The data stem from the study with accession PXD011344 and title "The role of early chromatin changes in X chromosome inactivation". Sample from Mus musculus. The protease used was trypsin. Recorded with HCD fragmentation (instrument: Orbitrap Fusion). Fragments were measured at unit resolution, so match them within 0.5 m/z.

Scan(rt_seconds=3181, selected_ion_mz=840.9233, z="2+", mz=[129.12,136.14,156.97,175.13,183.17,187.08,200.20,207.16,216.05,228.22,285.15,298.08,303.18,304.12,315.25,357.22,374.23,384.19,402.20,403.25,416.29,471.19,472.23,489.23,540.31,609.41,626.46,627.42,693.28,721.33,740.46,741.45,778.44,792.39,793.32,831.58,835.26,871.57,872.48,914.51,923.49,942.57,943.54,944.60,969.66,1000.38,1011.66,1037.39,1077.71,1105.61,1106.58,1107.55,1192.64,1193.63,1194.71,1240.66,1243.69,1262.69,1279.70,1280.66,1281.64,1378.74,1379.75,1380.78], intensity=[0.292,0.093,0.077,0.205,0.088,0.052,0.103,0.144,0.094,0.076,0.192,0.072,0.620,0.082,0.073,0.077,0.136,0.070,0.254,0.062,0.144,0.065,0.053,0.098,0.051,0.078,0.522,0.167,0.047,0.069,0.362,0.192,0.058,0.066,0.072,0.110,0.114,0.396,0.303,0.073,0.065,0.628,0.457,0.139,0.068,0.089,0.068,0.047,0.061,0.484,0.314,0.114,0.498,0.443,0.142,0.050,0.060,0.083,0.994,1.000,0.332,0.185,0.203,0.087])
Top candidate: SSQVSSYAMNPLLQR
Confidence: high
Lower-ranked matches: -
Elemental formula: C71H117N21O24S | Calculated monoisotopic mass: 1679.8301 Da | Bonds covered: 8 of 14
Matched peaks:
imm Y	136.14
b2 or y1	175.13
b3-H2O	285.15
y2 or b3	303.18
a4	374.23
b4-H2O	384.19
b4	402.20
b4 M+1	403.25
y3	416.29
b5-H2O	471.19
b5	489.23
y5-NH3	609.41
y5	626.46
y5 M+1	627.42
b7-H2O	721.33
y6	740.46
y6 M+1	741.45
b8-H2O	792.39
b8-NH3	793.32
y7	871.57
b9-H2O	923.49
y8	942.57
y8 M+1	943.54
b10-H2O	1037.39
y9	1105.61
y9 M+1	1106.58
y10	1192.64
y10 M+1	1193.63
y11-NH3	1262.69
y11	1279.70
y11 M+1	1280.66
y12 or b13	1378.74